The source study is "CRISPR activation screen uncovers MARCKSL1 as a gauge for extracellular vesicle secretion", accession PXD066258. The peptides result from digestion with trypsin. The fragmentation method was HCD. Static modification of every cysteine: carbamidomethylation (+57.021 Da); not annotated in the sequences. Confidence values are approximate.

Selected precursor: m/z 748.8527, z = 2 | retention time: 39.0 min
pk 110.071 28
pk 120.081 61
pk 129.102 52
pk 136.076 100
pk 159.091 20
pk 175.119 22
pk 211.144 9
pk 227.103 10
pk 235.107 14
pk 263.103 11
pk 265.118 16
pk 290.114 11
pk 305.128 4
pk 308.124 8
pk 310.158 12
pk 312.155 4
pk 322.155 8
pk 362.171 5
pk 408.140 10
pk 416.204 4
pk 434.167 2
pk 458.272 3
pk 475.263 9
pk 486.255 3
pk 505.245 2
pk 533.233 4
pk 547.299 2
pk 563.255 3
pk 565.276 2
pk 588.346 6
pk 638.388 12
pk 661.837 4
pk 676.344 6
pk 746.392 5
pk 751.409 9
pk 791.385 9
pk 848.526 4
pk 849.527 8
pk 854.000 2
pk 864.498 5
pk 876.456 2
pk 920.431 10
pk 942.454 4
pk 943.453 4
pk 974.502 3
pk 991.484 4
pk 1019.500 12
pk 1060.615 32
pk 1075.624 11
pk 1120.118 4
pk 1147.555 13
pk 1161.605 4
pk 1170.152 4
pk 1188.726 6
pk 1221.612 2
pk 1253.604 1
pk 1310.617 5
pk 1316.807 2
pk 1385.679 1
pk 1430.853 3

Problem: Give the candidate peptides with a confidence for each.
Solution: WYQVEGMEWLR
How sure: 99%

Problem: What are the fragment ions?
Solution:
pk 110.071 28 ?
pk 120.081 61 ?
pk 129.102 52 ?
pk 136.076 100 imm(Y)
pk 159.091 20 imm(W)
pk 175.119 22 y1
pk 211.144 9 ?
pk 227.103 10 ?
pk 235.107 14 ?
pk 263.103 11 ?
pk 265.118 16 ?
pk 290.114 11 ?
pk 305.128 4 ?
pk 308.124 8 ?
pk 310.158 12 ?
pk 312.155 4 ?
pk 322.155 8 a2
pk 362.171 5 ?
pk 408.140 10 ?
pk 416.204 4 ?
pk 434.167 2 ?
pk 458.272 3 ?
pk 475.263 9 ?
pk 486.255 3 ?
pk 505.245 2 ?
pk 533.233 4 ?
pk 547.299 2 ?
pk 563.255 3 ?
pk 565.276 2 y9-H2O 2+
pk 588.346 6 ?
pk 638.388 12 ?
pk 661.837 4 ?
pk 676.344 6 ?
pk 746.392 5 ?
pk 751.409 9 ?
pk 791.385 9 y6
pk 848.526 4 ?
pk 849.527 8 ?
pk 854.000 2 ?
pk 864.498 5 ?
pk 876.456 2 ?
pk 920.431 10 y7
pk 942.454 4 ?
pk 943.453 4 ?
pk 974.502 3 ?
pk 991.484 4 ?
pk 1019.500 12 y8
pk 1060.615 32 ?
pk 1075.624 11 ?
pk 1120.118 4 ?
pk 1147.555 13 y9
pk 1161.605 4 ?
pk 1170.152 4 ?
pk 1188.726 6 ?
pk 1221.612 2 ?
pk 1253.604 1 ?
pk 1310.617 5 y10
pk 1316.807 2 ?
pk 1385.679 1 ?
pk 1430.853 3 ?